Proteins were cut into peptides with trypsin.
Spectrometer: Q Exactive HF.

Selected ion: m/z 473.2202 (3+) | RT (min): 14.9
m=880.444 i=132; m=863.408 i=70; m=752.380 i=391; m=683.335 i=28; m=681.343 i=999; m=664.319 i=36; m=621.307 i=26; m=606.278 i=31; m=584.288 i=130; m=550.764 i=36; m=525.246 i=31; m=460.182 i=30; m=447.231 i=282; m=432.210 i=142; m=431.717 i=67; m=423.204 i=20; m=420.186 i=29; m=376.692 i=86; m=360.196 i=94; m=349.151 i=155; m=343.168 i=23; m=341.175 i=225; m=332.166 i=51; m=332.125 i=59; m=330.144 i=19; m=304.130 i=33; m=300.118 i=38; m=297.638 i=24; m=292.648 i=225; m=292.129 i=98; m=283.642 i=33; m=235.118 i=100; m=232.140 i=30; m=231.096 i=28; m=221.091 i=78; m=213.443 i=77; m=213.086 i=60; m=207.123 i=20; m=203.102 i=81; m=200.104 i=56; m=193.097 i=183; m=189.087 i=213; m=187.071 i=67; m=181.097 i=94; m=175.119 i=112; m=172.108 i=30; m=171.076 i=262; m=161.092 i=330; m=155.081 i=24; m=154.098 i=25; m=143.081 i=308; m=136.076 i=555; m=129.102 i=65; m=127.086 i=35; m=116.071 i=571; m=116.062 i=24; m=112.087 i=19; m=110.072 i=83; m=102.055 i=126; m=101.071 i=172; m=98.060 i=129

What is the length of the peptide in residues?
It has 13 residues.

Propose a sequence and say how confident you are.
* STEGYQAPHSGQR, firm, 99%

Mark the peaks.
175.12 is y1 | 360.20 is y3 | 447.23 is y4 | 584.29 is y5 | 292.65 is y5^2 | 681.34 is y6 | 341.18 is y6^2 | 752.38 is y7 | 376.69 is y7^2 | 880.44 is y8 | 550.76 is y10^2 | 189.09 is b2 | 343.17 is y3-NH3 | 283.64 is y5-H2O^2 | 664.32 is y6-NH3 | 332.17 is y6-H2O^2 | 863.41 is y8-NH3 | 431.72 is y8-H2O^2 | 432.21 is y8-NH3^2 | 606.28 is y11-H2O^2 | 171.08 is b2-H2O | 300.12 is b3-H2O | 161.09 is a2 | 172.11 is internal-QA-CO | 187.07 is internal-EG | 193.10 is internal-GY-CO | 200.10 is internal-QA | 203.10 is internal-TE-CO | 207.12 is internal-PH-CO | 213.09 is internal-TE-H2O | 221.09 is internal-GY | 231.10 is internal-TE | 235.12 is internal-PH | 292.13 is internal-YQ | 349.15 is internal-GYQ | 420.19 is internal-GYQA | 101.07 is imm Q | 102.06 is imm E | 110.07 is imm H | 112.09 is imm R-NH3 | 136.08 is imm Y

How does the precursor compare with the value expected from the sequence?
m/z calculated: 473.2200. Resulting error: +0.4 ppm.